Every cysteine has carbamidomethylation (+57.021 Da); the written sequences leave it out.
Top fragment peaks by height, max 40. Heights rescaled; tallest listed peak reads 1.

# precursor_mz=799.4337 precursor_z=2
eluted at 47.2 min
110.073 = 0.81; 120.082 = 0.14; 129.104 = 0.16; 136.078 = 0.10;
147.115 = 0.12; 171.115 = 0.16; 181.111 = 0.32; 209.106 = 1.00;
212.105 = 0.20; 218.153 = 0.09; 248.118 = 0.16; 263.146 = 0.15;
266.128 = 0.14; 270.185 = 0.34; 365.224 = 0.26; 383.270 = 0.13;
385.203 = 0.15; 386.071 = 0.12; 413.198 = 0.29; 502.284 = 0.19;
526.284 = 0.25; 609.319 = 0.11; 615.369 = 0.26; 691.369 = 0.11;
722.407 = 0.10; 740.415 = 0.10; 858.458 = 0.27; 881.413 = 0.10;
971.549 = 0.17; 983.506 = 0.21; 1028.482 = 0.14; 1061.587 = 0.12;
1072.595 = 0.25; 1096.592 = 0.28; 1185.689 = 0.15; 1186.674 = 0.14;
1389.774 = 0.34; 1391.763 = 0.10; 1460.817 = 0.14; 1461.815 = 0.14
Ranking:
  HAGFLTIGADLHFAK 0.99
PTMs: none | Precursor mass error: +7.2 ppm
Annotation: 110.073 imm. H; 120.082 imm. F; 129.104 y1-H2O+; 147.115 y1+; 171.115 IG internal; 181.111 a2+; 209.106 b2+; 218.153 y2+; 248.118 b3-H2O+; 266.128 b3+; 365.224 y3+; 385.203 a4+; 413.198 b4+; 502.284 y4+; 526.284 b5+; 609.319 b6-H2O+; 615.369 y5+; 722.407 b7-H2O+; 740.415 b7+; 858.458 y8+; 971.549 y9+; 983.506 b10+; 1072.595 y10+; 1096.592 b11+; 1185.689 y11+; 1389.774 y13+; 1460.817 y14+; 1461.815 y14+ 13C

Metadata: Biological source: Homo sapiens. Method used for fragmentation: HCD.